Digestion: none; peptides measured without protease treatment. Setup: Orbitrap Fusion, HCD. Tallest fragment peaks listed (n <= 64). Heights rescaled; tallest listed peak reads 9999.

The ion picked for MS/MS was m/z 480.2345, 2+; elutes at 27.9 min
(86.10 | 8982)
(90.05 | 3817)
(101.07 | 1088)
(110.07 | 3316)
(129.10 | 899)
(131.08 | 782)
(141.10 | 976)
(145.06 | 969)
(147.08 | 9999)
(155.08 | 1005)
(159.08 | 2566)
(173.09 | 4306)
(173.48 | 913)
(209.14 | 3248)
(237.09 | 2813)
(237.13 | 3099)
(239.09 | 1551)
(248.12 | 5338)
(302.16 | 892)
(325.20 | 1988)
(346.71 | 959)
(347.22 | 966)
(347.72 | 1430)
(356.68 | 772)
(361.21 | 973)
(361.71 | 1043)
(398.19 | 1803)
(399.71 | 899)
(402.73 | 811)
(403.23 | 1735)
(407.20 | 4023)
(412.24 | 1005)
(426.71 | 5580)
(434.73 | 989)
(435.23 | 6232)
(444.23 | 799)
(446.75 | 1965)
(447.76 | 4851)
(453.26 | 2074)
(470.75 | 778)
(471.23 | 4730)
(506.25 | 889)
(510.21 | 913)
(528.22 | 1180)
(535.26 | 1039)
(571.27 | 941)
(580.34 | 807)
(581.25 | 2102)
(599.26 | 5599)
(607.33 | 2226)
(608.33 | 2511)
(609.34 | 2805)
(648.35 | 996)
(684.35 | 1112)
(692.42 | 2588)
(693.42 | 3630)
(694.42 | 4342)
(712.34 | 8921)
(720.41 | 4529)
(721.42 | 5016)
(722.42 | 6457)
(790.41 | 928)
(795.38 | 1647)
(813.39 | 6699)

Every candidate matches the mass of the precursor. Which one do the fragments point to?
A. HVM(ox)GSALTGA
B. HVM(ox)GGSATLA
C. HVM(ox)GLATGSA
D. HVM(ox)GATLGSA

Option A. Count of matched b and y ions: 11 for A, 2 for B, 2 for C and 2 for D.

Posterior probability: 0.99
Fragment assignments:
imm L/I	86.10
y1	90.05
imm H	110.07
internal SA-CO	131.08
internal GS	145.06
y2	147.08
internal SA	159.08
a2	209.14
b2	237.13
y3	248.12
b7++	356.68
y4	361.21
b8-H2O++	398.19
b8++	407.20
b9-H2O++	426.71
precursor-H2O++	471.23
b5-H2O	510.21
b5	528.22
b6-CH4SO	535.26
a6	571.27
b6-H2O	581.25
b6	599.26
b7-CH4SO	648.35
a7	684.35
b7	712.34
b8-H2O	795.38
b8	813.39
Looks chimeric with: APRQPGLM(ox)A, charge 2, m/z 478.75; its peaks: y2 237.09, b3 325.20, b4 453.26, b6 607.33, b7 720.41